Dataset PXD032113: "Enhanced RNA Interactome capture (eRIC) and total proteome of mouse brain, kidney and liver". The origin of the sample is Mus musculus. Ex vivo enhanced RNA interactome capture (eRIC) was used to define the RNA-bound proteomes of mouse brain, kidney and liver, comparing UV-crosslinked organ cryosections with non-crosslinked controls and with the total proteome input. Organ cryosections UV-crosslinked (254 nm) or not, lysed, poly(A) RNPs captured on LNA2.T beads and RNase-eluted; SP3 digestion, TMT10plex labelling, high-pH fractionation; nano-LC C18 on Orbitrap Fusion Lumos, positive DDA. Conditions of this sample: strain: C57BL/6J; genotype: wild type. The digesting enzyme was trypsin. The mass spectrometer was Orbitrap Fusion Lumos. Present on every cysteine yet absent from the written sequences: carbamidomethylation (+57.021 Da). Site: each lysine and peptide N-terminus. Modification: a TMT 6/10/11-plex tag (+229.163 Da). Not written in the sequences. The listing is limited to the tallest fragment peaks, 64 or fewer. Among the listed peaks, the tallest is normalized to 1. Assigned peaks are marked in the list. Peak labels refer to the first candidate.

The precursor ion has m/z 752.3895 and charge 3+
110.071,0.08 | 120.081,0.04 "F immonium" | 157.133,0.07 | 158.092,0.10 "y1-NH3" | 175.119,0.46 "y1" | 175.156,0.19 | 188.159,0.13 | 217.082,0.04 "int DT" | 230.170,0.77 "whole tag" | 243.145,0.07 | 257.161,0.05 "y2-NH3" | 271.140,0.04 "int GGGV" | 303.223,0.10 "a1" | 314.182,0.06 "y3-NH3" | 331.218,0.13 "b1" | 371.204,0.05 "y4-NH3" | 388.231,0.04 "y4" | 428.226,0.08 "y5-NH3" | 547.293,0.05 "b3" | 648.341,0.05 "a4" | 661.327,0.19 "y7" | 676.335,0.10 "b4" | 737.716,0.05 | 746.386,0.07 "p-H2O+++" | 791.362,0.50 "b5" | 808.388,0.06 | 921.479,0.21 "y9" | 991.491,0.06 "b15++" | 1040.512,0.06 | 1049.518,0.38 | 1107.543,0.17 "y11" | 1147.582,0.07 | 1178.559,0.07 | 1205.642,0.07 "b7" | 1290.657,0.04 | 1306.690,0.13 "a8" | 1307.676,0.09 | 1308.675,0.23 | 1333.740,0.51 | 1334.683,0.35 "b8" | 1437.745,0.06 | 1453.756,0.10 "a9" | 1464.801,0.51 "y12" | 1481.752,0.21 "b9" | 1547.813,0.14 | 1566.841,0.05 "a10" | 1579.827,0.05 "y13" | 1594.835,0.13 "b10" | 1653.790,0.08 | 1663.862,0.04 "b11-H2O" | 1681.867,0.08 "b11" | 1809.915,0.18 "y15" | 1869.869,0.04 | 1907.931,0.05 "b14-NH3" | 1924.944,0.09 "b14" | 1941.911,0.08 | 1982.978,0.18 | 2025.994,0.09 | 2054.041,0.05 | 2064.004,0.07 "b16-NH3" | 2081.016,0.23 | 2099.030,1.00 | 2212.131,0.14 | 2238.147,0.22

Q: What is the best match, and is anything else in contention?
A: TDTEDKGEFLSEGGGVR
Confidence: 0.99

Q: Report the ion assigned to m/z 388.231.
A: m/z 388.231: y4, the last 4 residues (GGVR), charge 1+.

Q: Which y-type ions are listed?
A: y1, y4, y7, y9, y11, y12, y13 and y15.

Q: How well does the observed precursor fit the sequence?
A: The deviation from the calculated m/z of 752.3900 is -0.7 ppm.

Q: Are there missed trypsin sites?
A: Yes, 1: after K6.